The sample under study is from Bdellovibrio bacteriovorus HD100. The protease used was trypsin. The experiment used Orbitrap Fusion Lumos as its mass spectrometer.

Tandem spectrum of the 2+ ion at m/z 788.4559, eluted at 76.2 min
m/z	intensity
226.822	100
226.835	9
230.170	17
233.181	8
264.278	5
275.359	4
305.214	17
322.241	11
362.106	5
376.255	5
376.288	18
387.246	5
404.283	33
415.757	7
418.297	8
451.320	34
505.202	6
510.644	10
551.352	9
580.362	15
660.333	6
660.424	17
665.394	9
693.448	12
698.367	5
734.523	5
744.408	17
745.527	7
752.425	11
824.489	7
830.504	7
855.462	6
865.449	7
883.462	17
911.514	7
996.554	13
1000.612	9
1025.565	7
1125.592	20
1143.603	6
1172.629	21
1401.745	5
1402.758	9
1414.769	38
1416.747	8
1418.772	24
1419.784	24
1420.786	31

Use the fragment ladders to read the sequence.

The precursor ion at m/z 788.4559 carries charge 2+, so its neutral mass is 1574.897 Da.

In the y series, reading runs from the C-terminus and begins at water plus a proton (19.018):
y1 451.320: +432.302 = K(+304.21)
y2 580.362: +129.042 = E
y3 693.448: +113.086 = L/I
y4 824.489: +131.041 = M
y5 911.514: +87.025 = S
y6 1025.565: +114.051 = N
y7 1172.629: +147.064 = F
MH+ - last y ion: 403.28 = V with the terminal +304.21

b ladder as read from the N-terminus, with a proton (1.007) as the base:
b1 404.283: +403.276 = V with the terminal +304.21
b2 551.352: +147.069 = F
b3 665.394: +114.042 = N
b4 752.425: +87.031 = S
b5 883.462: +131.037 = M
b6 996.554: +113.092 = L/I
b7 1125.592: +129.038 = E
From the last b ion to the whole peptide (MH+ - H2O): 432.30 = K(+304.21)

The sequence assigned to this spectrum is (+304.21)-VFNSMLEK(+304.21), and its computed mass is 1574.899 Da. The ladders do not distinguish L from I.

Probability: 99%
Assigned peaks: 305.214: intact tag | 376.288: a1 | 404.283: b1 | 451.320: y1 | 551.352: b2 | 580.362: y2 | 665.394: b3 | 693.448: y3 | 752.425: b4 | 824.489: y4 | 865.449: b5-H2O | 883.462: b5 | 911.514: y5 | 996.554: b6 | 1025.565: y6 | 1125.592: b7 | 1172.629: y7